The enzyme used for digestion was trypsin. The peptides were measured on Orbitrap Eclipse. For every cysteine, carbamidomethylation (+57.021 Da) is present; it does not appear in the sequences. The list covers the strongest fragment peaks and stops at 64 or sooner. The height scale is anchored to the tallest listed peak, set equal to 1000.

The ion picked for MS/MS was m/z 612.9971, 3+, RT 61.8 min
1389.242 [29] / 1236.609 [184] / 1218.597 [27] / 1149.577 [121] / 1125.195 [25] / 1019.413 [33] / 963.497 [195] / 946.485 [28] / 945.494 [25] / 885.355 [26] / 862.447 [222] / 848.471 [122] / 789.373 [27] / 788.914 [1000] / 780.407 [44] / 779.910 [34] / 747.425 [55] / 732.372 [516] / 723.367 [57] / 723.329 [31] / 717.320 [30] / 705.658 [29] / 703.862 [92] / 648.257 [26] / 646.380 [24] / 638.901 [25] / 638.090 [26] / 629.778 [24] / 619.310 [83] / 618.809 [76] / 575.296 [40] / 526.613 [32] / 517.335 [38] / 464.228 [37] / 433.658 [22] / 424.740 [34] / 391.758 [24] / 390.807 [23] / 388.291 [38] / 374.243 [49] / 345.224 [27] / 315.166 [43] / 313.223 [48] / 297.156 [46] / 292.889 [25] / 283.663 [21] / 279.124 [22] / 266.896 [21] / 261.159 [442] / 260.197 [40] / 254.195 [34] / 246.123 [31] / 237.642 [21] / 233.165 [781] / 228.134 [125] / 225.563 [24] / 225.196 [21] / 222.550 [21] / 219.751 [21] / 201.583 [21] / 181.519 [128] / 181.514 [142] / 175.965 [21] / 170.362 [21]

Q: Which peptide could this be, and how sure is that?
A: LFLGGLSWDTTEEKLK
Confidence in the match: very strong

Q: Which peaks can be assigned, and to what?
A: 260.197 y2, 388.291 y3, 517.335 y4, 646.380 y5, 747.425 y6, 848.471 y7, 424.740 y7 2+, 963.497 y8, 1149.577 y9, 575.296 y9 2+, 1236.609 y10, 618.809 y10 2+, 703.862 y12 2+, 732.372 y13 2+, 788.914 y14 2+, 862.447 y15 2+, 261.159 b2, 374.243 b3, 945.494 y8-H2O, 1218.597 y10-H2O, 723.367 y13-H2O 2+, 779.910 y14-H2O 2+, 780.407 y14-NH3 2+, 233.165 a2, 228.134 internal LGG, 315.166 internal GGLS, 619.310 y10 2+ 13C

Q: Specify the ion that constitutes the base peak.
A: The peak at m/z 788.914 belongs to y14 2+, i.e. the last 14 residues (LGGLSWDTTEEKLK), charge 2+.

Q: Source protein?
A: RRM domain-containing protein (CHLRE_12g560300v5, A0A2K3D5I3), residues 17 to 32.

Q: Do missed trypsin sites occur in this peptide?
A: Number missed: 1, directly after K14.